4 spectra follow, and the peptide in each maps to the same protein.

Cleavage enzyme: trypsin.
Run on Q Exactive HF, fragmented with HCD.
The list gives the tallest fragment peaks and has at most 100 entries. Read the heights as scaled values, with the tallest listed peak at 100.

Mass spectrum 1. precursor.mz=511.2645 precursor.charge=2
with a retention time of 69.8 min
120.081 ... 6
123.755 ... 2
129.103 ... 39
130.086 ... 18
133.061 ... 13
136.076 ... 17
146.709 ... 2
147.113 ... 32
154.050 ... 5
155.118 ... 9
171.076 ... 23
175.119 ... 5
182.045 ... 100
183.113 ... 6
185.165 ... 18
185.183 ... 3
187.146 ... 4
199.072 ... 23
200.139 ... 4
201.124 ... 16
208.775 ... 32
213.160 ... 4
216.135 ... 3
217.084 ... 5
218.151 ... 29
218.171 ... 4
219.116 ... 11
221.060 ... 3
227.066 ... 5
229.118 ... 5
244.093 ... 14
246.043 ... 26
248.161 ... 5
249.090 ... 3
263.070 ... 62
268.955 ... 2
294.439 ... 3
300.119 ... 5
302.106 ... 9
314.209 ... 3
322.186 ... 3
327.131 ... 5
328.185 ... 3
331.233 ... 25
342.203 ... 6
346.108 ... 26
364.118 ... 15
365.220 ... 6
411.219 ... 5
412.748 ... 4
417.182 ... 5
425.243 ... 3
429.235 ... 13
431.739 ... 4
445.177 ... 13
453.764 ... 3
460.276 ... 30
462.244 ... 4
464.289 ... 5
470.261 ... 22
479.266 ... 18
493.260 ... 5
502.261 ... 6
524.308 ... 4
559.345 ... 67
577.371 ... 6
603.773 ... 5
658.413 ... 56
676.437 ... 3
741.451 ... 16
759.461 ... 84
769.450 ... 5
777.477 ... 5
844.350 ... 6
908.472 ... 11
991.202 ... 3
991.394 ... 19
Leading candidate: DM[+15.9949]TVVELAK (99%)
Interpreted peaks: 759.461 y7; 559.345 y5; 263.070 b2; 658.413 y6; 129.103 y1-H2O; 147.113 y1; 460.276 y4; 218.151 y2; 346.108 b3-H2O; 331.233 y3; 199.072 b2-CH4SO; 479.266 parent-CH4SO 2+; 130.086 y1-NH3; 741.451 y7-H2O; 201.124 y2-NH3; 364.118 b3; 445.177 b4-H2O; 429.235 int(TVVE); 502.261 parent-H2O 2+; 342.203 int(VEL); 300.119 b3-CH4SO; 229.118 int(VE); 200.139 y2-H2O; 328.185 int(VVE); 314.209 y3-NH3; 249.090 int(M[+15.9949]T)
Apparently also in the isolation window: DQTVIVFAK/2 at m/z 510.79, with 244.093 b2; 365.220 y3; 464.289 y4; 577.371 y5; 676.437 y6

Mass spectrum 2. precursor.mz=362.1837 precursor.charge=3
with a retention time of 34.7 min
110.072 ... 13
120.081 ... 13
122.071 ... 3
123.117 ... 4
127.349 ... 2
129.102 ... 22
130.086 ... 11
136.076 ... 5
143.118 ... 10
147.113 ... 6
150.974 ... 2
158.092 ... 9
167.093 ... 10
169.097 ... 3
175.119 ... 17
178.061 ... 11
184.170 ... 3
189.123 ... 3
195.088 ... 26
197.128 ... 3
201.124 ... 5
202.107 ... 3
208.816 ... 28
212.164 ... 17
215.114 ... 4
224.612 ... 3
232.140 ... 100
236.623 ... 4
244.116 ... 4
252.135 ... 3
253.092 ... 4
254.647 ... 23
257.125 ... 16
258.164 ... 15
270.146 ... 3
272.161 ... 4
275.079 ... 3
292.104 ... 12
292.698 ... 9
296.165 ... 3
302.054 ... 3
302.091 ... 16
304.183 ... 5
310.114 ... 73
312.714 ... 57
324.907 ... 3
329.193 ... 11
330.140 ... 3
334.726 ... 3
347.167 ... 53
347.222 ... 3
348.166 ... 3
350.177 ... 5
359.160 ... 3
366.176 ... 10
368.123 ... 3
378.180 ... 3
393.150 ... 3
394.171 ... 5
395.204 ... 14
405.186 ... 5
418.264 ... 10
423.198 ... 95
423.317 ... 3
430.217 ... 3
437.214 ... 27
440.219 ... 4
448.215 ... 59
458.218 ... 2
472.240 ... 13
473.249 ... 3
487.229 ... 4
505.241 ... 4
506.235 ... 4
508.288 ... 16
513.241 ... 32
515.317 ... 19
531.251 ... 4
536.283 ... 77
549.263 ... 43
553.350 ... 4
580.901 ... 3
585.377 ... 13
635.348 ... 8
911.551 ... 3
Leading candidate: GHDLITTDGR (99%)
Interpreted peaks: 232.140 y2; 423.198 b4; 536.283 b5; 310.114 b3; 448.215 y4; 347.167 y3; 549.263 y5; 195.088 b2; 175.119 y1; 508.288 a5; 395.204 a4; 110.072 immonium H; 292.104 b3-H2O; 167.093 a2; 366.176 int(HDL); 158.092 y1-NH3; 405.186 b4-H2O; 215.114 y2-NH3; 531.251 y5-H2O; 253.092 int(HD); 330.140 y3-NH3; 224.612 y4 2+

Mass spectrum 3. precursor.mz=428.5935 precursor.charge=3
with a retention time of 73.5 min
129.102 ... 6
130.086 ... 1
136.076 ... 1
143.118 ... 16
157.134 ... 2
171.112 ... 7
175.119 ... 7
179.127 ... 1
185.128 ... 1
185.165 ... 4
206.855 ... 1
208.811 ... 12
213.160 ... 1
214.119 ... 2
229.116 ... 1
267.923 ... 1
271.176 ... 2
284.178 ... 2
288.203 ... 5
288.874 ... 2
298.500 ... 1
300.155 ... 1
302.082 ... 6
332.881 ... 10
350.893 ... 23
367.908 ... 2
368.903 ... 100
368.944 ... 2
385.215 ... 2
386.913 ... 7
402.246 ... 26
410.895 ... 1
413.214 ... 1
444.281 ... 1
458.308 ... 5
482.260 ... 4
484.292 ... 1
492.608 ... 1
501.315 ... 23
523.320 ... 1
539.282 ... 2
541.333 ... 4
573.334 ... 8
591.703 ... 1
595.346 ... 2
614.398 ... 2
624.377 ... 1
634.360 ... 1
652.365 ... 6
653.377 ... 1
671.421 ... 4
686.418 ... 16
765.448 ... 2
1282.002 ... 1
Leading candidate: ELKEIGLVNIR (99%)
Interpreted peaks: 402.246 y3; 501.315 y4; 175.119 y1; 652.365 b6-H2O; 288.203 y2; 671.421 y6; 482.260 b4-H2O; 614.398 y5; 385.215 y3-NH3; 765.448 b7-H2O; 595.346 b5-H2O; 271.176 y2-NH3; 484.292 y4-NH3; 300.155 int(EIG)

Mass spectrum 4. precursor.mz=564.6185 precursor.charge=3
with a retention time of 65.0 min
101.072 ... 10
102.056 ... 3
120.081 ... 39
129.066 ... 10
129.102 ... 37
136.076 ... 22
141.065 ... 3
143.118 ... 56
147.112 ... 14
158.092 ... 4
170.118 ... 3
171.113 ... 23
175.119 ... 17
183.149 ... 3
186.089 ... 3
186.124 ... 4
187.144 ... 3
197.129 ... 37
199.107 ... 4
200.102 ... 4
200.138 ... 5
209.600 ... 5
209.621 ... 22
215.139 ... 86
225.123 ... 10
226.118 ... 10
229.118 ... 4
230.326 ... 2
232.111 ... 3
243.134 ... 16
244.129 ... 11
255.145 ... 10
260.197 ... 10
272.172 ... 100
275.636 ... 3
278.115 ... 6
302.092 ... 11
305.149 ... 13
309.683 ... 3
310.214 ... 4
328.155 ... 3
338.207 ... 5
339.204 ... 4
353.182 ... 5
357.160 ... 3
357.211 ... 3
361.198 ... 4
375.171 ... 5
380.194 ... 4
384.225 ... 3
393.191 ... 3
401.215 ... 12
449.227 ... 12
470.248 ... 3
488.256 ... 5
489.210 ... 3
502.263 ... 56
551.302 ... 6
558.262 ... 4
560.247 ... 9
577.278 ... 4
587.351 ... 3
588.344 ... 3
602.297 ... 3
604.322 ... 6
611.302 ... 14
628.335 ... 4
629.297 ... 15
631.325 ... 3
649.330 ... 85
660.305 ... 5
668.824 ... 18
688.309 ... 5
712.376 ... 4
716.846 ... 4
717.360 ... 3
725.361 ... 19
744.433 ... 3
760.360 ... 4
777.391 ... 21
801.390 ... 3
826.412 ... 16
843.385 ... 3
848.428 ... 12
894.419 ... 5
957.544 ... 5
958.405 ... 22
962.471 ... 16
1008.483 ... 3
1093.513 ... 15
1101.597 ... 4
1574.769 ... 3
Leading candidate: EIIDKMNAQFTEPR (99%)
Interpreted peaks: 272.172 y2; 215.139 a2; 649.330 y5; 502.263 y4; 120.081 immonium F; 777.391 y6; 725.361 y12 2+; 668.824 y11 2+; 175.119 y1; 962.471 y8; 243.134 b2; 826.412 b7-H2O; 1093.513 y9; 611.302 y10 2+; 401.215 y3; 449.227 b8-H2O 2+; 848.428 y7; 244.129 int(DK); 225.123 b2-H2O; 101.072 immonium Q; 255.145 y2-NH3; 488.256 int(IDKM); 338.207 b3-H2O; 660.305 y11-NH3 2+; 375.171 int(DKM); 380.194 y6-H2O 2+; 712.376 b6-H2O; 229.118 int(ID); 760.360 y6-NH3; 200.102 int(AQ); 716.846 y12-NH3 2+; 158.092 y1-NH3; 489.210 int(DKMN); 631.325 y5-H2O; 357.211 int(IDK); 602.297 y10-H2O 2+; 102.056 a1; 186.089 int(NA)

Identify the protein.
Peptidase T (pepT, A0A3Q8CYM1, Liquorilactobacillus hordei).

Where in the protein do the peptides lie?
ELKEIGLVNIR (44-54), GHDLITTDGR (131-140), EIIDKMNAQFTEPR (303-316), DMTVVELAK (335-343).

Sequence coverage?
11% coverage, from 44 of 415 residues.